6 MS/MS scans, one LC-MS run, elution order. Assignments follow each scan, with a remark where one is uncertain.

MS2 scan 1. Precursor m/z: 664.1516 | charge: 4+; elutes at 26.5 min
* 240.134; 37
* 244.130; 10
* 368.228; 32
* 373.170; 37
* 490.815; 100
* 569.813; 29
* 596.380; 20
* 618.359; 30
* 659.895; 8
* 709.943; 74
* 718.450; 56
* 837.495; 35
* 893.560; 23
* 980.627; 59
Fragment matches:
int. PAA	240.134
b_3	244.130
int. KPAA	368.228
b_4	373.170
y_10^2	490.815
b_13^2	618.359
prec-NH3^4	659.895
y_15^2	709.943
y_23^3	718.450
b_18^2	837.495
y_19^2	893.560
y_10	980.627
Leading candidate: TAAEKPAAKPAAKPAAAKPAAAKKPAVK - low, 60%

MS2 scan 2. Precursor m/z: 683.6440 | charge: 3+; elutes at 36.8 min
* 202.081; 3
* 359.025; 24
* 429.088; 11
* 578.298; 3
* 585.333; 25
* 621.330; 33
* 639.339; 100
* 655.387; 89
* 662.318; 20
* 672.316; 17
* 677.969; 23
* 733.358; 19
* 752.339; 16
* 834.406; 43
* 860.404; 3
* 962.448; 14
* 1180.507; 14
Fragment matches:
b_2	202.081
y_7	662.318
y_13^2	672.316
prec-NH3^3	677.969
y_8	733.358
y_14^2	752.339
y_9	834.406
y_10	962.448
Leading candidate: SNESKC(cam)PFHQTAGGGTTNR - high, 90%

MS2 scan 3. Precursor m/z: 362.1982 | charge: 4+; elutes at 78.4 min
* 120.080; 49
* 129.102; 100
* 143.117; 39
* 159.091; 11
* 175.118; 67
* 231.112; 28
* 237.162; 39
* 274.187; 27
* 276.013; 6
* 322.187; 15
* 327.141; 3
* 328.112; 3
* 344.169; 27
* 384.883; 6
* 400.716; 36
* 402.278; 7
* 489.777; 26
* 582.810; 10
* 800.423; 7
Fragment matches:
imm(F)	120.080
y_1	175.118
y_4^2	237.162
y_2	274.187
int. PDD	328.112
y_7^2	400.716
y_3	402.278
y_7	800.423
Leading candidate: QFELKPDDAKVR - moderate, 80%; QFELKPDEGKVR - very low, 10%

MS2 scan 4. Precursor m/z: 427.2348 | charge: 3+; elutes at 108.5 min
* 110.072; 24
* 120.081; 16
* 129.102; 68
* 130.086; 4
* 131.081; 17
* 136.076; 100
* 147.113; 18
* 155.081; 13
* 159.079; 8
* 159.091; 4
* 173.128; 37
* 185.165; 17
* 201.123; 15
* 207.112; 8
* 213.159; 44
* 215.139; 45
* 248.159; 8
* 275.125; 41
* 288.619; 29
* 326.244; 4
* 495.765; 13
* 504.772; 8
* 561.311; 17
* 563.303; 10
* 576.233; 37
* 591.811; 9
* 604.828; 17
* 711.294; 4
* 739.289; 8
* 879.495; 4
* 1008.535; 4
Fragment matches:
imm(F)	120.081
y_1-H2O	129.102
y_1-NH3	130.086
a_2	131.081
y_1	147.113
b_2	159.079
y_2	248.159
y_8-H2O^2	495.765
y_8^2	504.772
y_9^2	561.311
y_10^2	604.828
y_7	879.495
y_8	1008.535
Leading candidate: ASLEDFKQITK - very high, 99%

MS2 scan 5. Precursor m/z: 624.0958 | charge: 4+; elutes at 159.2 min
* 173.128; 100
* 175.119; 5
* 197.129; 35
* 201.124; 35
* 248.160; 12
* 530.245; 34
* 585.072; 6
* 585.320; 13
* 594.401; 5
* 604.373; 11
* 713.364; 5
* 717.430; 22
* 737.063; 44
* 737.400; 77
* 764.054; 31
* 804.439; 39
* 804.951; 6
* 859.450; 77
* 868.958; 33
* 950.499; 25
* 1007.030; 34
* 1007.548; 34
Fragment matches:
y_2	248.160
y_21^4	585.072
y_21^4 13C	585.320
b_6	594.401
y_6	604.373
y_20^3	737.063
y_20^3 13C	737.400
y_15^2	804.439
y_16^2	868.958
y_17^2	950.499
y_18^2	1007.030
Leading candidate: GVKPVLYEGLTRGEKDFSAVVTK - high, 90%

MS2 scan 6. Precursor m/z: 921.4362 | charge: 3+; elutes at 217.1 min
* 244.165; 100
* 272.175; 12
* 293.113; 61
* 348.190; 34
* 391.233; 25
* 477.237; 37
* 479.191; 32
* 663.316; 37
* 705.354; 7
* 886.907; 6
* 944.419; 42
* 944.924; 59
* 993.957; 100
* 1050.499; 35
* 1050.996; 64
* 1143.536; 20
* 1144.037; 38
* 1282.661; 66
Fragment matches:
y_2	244.165
int. YE	293.113
b_3	348.190
y_3	391.233
b_4	477.237
int. YEW	479.191
b_5	663.316
y_6	705.354
y_15^2	886.907
y_16^2	944.419
y_16^2 13C	944.924
y_17^2	993.957
y_18^2	1050.499
y_18^2 13C	1050.996
y_19^2	1143.536
y_19^2 13C	1144.037
y_11	1282.661
Leading candidate: ALYEWIVDNDC(cam)TPHMLVNAEFPK - high, 90%

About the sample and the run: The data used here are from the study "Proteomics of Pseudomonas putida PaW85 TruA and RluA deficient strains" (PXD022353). organism=Pseudomonas putida KT2440. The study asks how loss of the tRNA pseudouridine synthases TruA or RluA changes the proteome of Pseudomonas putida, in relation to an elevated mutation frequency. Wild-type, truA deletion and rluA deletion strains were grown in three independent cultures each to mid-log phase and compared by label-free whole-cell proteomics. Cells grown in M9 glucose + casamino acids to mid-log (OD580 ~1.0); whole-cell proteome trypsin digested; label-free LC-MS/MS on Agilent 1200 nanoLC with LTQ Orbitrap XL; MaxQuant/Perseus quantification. Experimental condition: strain: PaW85 (KT2440 isogenic); material: whole cells; genotype: truA deletion; medium: M9 glucose + casamino acids; time: mid-log phase. Protein cleavage by trypsin. Data acquired on LTQ Orbitrap XL.